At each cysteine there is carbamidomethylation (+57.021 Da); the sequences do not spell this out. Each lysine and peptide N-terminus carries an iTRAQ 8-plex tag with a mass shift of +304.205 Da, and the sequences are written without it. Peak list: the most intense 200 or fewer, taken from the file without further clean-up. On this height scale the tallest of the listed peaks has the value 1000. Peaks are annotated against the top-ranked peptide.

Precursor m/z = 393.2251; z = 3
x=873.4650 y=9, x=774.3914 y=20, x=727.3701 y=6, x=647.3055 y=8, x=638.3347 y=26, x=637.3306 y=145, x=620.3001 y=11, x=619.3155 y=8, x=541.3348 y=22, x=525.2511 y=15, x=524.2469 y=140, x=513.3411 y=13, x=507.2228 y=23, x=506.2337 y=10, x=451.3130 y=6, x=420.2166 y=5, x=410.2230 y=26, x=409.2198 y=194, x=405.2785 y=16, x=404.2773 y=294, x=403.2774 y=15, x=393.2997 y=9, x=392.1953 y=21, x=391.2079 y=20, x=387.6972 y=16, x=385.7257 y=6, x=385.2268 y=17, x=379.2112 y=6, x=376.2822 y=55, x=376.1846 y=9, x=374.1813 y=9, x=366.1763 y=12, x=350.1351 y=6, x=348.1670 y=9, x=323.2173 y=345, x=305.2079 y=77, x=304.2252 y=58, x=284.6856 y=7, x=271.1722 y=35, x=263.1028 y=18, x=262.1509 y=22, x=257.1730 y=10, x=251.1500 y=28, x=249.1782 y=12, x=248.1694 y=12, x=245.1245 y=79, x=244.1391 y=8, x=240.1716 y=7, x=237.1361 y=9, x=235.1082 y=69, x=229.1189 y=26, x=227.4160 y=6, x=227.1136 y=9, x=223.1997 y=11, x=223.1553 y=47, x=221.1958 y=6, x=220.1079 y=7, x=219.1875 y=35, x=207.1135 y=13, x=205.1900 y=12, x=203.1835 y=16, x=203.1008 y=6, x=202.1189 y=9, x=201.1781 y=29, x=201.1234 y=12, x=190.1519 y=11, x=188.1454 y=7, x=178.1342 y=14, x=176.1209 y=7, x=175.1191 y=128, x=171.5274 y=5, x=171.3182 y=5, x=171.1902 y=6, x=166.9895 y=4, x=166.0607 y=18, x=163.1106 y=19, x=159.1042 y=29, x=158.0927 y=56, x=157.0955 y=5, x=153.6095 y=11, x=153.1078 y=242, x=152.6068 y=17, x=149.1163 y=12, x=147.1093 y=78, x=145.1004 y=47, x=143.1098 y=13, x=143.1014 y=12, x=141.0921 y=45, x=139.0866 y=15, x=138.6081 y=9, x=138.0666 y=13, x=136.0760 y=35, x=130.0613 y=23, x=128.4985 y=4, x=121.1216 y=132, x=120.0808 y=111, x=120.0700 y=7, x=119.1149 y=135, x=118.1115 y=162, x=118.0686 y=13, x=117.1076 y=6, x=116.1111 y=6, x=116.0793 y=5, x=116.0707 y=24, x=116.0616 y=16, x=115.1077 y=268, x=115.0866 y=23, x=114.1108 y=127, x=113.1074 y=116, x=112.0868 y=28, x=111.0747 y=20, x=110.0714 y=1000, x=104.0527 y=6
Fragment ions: 175.1191 = y1 +R, 262.1509 = y2 +S, 409.2198 = y3 +F, 524.2469 = y4 +D, 637.3306 = y5 +L, 774.3914 = y6 +H, 387.6972 = y6++, 404.2773 = b1 +V, 541.3348 = b2 +H, 271.1722 = b2++, 385.2268 = b4++ +LD, 158.0927 = y1-NH3, 244.1391 = y2-H2O, 245.1245 = y2-NH3, 391.2079 = y3-H2O, 506.2337 = y4-H2O, 507.2228 = y4-NH3, 619.3155 = y5-H2O, 620.3001 = y5-NH3, 376.2822 = a1, 513.3411 = a2, 201.1234 = int. LD-CO, 207.1135 = int. FS-CO, 223.1553 = int. HL-CO, 229.1189 = int. LD, 235.1082 = int. FS, 251.1500 = int. HL, 263.1028 = int. DF, 350.1351 = int. DFS, 366.1763 = int. HLD, 376.1846 = int. LDF, 110.0714 = H immonium, 112.0868 = R-NH3 immonium, 113.1074 = reporter, 114.1108 = reporter, 115.1077 = reporter, 116.1111 = reporter, 117.1076 = reporter, 118.1115 = reporter, 119.1149 = reporter, 121.1216 = reporter, 111.0747 = H immonium iso1, 176.1209 = y1 iso1, 385.7257 = b4++ iso1, 405.2785 = b1 iso1, 410.2230 = y3 iso1, 525.2511 = y4 iso1, 638.3347 = y5 iso1
Match: VHLDFSR
Confidence in the match: secure, 99%
Formula: C46[13C]7H84N15[15N]O14
Theoretical neutral mass: 1176.6558 Da
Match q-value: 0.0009
Residues whose order the peaks leave open: none

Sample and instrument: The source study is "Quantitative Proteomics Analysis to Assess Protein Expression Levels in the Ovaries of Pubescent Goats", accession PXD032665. In terms of species, the sample is from Capra hircus. Sample conditions: strain: Anhui white goat; material: ovary; itraq mix: prepubertal and pubertal ovaries. Enzymatic digestion was performed using trypsin. The data come from Q Exactive HF.